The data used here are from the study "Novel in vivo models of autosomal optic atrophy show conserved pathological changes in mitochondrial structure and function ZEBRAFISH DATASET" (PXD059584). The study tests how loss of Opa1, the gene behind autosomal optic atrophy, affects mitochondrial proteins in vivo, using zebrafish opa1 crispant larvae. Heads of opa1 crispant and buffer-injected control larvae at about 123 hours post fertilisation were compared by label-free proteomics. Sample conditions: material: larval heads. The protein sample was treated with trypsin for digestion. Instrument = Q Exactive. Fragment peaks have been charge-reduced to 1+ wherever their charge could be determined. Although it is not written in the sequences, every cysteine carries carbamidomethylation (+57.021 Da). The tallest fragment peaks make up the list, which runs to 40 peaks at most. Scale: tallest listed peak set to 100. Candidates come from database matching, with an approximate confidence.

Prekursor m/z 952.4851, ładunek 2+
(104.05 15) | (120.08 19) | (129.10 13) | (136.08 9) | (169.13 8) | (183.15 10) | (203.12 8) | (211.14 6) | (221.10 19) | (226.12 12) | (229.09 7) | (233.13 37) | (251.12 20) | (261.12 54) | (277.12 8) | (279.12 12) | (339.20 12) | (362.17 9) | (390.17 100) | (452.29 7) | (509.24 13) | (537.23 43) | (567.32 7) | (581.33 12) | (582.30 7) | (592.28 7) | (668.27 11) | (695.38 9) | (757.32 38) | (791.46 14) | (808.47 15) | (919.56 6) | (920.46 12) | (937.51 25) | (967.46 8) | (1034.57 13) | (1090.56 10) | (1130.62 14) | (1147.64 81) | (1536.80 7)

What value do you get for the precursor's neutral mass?
The value is 1902.956 Da, the product of (m/z − 1.00728) and 2.

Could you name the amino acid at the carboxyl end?
A, that is, alanine.

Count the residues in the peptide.
Length: 16 residues.

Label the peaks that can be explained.
390.17: int(PYE); 1147.64: b10; 261.12: int(PY); 537.23: int(PYEF); 757.32: y6; 233.13: int(PY-CO); 937.51: b8; 251.12: int(FM-CO); 221.10: y2; 120.08: F immonium; 104.05: M immonium; 808.47: b7; 1130.62: b10-NH3; 1034.57: b9; 581.33: int(PQLLE); 279.12: int(FM); 226.12: int(PQ); 339.20: int(PQL); 668.27: int(PYEFM); 183.15: int(PI-CO); 136.08: Y immonium; 695.38: b6; 277.12: int(EF); 967.46: y8; 229.09: b2; 1536.80: b13; 582.30: b5; 211.14: int(PI)

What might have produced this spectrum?
* NNKPQLLEPIPYEFMA (secure)